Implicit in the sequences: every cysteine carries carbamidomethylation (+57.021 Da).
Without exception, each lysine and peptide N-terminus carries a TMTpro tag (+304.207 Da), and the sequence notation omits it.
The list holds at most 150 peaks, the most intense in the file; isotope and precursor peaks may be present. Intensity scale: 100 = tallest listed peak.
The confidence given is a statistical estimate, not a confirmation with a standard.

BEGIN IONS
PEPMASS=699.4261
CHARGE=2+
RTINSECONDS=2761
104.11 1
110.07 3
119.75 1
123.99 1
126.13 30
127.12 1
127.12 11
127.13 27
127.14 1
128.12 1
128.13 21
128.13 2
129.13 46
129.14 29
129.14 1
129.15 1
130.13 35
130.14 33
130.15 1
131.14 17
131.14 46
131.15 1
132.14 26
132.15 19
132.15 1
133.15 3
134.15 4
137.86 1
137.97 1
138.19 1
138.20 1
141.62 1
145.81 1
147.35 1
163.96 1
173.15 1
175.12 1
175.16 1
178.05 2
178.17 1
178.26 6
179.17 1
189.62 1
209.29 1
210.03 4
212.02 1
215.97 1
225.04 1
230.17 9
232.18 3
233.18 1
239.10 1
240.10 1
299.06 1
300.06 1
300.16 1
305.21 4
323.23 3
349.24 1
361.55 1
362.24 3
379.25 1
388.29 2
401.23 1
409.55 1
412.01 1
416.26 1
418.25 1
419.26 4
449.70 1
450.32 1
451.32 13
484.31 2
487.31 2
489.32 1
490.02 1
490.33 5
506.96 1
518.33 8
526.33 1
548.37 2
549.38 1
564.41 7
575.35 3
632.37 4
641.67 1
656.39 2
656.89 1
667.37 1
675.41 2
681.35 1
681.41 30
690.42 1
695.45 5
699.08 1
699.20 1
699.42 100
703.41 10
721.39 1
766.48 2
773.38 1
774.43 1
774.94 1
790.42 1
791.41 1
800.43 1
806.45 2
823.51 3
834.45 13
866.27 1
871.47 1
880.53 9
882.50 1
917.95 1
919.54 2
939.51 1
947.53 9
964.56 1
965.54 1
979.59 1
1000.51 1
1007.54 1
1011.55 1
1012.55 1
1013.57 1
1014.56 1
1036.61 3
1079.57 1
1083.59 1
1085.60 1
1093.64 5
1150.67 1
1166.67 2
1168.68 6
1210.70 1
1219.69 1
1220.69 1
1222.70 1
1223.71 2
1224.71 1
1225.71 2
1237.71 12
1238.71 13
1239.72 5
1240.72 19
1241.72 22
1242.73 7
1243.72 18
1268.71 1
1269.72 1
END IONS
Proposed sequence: GGVGGAMLK
ID confidence: 99%
Modifications: only the fixed ones
Chemical formula: C49[13C]14H110N12[15N]4O16S
Calculated mass: 1396.8358 Da
Bonds covered: 8 of 8
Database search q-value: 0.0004
Stretches of unproven order: none
Matched peaks:
parent++ 699.42
reporter ion 131.14
reporter ion 129.13
reporter ion 130.13
reporter ion 130.14
reporter ion 126.13
reporter ion 129.14
reporter ion 127.13
reporter ion 132.14
reporter ion 128.13
reporter ion 132.15
reporter ion 131.14
b7 834.45
y1 451.32
reporter ion 127.12
b6 703.41
b8 947.53
y6 880.53
b3 518.33
y2 564.41
y3 695.45
a3 490.33
intact tag 305.21
reporter ion 134.15
b2 419.26
b5 632.37
b1 362.24
reporter ion 133.15
b4 575.35
y5 823.51
y8 1036.61
a6 675.41
y4 766.48
a8 919.54
reporter ion 128.13
a7 806.45
y7 979.59
parent-H2O++ 690.42
reporter ion 130.15
reporter ion 129.14
reporter ion 131.15
reporter ion 129.15
reporter ion 127.14
reporter ion 132.15
reporter ion 128.12
reporter ion 127.12

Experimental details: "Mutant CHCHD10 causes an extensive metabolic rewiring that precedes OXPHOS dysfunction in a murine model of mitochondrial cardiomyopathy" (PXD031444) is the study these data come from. Derived from Mus musculus. Sample conditions: material: heart. Proteins were subjected to digestion with trypsin. Peptides were fragmented with HCD and the spectra were recorded on Orbitrap Fusion Lumos.